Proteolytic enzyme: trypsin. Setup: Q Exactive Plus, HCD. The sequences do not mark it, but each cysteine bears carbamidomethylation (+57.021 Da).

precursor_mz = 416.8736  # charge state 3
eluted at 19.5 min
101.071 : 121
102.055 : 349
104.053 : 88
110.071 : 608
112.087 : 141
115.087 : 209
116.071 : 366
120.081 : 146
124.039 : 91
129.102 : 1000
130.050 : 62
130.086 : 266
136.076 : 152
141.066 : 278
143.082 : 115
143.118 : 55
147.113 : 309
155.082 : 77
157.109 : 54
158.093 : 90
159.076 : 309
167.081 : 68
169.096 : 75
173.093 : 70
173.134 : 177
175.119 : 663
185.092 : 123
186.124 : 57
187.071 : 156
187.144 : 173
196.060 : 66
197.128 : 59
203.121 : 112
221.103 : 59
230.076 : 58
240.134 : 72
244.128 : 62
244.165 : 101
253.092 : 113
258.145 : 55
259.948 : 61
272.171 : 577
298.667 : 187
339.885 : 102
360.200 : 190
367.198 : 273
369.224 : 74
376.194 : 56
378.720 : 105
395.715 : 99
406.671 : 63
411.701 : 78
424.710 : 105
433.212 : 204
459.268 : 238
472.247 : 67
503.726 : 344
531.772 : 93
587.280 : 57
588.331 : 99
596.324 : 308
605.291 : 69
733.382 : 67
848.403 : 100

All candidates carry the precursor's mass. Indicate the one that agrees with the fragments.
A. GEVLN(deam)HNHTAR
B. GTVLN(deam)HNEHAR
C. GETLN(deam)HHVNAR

C (GETLN(deam)HHVNAR). Matching the b and y ions to the spectrum gives 3 for A, 3 for B and 11 for C.

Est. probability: 0.99
Fragment annotation:
| m/z | ion |
|---|---|
| 102.055 | imm E |
| 110.071 | imm H |
| 112.087 | imm R-NH3 |
| 157.109 | y1-H2O |
| 158.093 | y1-NH3 |
| 159.076 | a2 |
| 175.119 | y1 |
| 187.071 | b2 |
| 298.667 | y5++ |
| 360.200 | y3 |
| 367.198 | y6++ |
| 424.710 | y7++ |
| 459.268 | y4 |
| 531.772 | y9++ |
| 587.280 | y10-H2O++ |
| 596.324 | y5 |
| 733.382 | y6 |
| 848.403 | y7 |